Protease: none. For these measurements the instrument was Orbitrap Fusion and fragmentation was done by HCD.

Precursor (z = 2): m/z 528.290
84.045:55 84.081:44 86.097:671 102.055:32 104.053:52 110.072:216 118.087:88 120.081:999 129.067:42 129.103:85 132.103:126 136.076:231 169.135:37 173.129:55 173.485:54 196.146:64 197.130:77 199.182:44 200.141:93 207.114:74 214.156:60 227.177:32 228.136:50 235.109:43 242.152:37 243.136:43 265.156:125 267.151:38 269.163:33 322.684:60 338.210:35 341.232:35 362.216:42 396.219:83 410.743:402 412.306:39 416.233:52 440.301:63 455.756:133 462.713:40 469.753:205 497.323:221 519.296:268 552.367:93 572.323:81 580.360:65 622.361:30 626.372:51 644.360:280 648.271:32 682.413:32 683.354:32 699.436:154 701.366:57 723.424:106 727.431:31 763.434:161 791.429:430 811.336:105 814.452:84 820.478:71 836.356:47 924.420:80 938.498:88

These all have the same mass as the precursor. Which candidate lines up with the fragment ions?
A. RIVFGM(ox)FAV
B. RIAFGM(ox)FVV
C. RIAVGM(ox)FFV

C - RIAVGM(ox)FFV.

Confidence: secure
Peak assignments: y1 +V at 118.087 | y2 +F at 265.156 | b3 +RIA at 341.232 | b4 +V at 440.301 | b5 +G at 497.323 | b6 +M(ox) at 644.360 | b6 2+ at 322.684 | b7 +F at 791.429 | b7 2+ at 396.219 | b8 +F at 938.498 | b8 2+ at 469.753 | b6-CH4SO at 580.360 | b7-CH4SO at 727.431 | a4 at 412.306 | a7 at 763.434 | internal AVG at 228.136 | imm(L/I) at 86.097 | imm(M) at 104.053 | imm(F) at 120.081